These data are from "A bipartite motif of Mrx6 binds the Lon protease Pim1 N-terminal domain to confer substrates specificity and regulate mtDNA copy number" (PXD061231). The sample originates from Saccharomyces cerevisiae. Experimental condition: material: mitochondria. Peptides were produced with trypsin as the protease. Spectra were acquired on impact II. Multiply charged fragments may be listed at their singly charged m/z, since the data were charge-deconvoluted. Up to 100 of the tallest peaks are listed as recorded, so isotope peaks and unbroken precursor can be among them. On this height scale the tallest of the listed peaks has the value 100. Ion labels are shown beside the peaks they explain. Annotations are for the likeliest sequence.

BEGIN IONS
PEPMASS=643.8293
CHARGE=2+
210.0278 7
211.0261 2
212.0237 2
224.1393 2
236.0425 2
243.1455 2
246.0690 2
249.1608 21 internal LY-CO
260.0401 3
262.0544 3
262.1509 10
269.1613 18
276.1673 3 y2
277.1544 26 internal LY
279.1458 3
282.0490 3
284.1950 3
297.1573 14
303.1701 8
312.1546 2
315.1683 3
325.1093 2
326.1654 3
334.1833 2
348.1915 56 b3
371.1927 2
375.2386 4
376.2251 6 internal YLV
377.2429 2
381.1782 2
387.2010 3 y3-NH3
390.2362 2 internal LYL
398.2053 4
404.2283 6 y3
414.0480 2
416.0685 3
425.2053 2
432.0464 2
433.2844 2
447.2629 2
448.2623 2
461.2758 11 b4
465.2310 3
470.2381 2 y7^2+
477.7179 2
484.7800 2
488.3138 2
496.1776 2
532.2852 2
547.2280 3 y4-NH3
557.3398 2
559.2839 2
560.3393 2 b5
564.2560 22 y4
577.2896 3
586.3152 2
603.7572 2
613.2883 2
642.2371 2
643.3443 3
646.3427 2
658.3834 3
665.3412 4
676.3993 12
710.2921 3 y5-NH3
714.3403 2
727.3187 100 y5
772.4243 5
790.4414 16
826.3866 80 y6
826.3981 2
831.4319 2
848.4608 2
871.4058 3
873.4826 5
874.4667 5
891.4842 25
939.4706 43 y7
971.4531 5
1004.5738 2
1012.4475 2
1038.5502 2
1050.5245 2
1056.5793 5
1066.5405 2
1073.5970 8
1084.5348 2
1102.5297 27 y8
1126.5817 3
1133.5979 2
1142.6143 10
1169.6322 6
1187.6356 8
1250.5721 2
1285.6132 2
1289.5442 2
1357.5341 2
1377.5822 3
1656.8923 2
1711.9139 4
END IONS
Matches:
1. ALYLVYC(+57.02)QTR - 0.99
Share of listed intensity explained: 57%
Protein match: Small ribosomal subunit protein uS7m (RSM7, P47150)
Organism: Saccharomyces cerevisiae
Order not fixed by the main ion series: A1-L2, T9-R10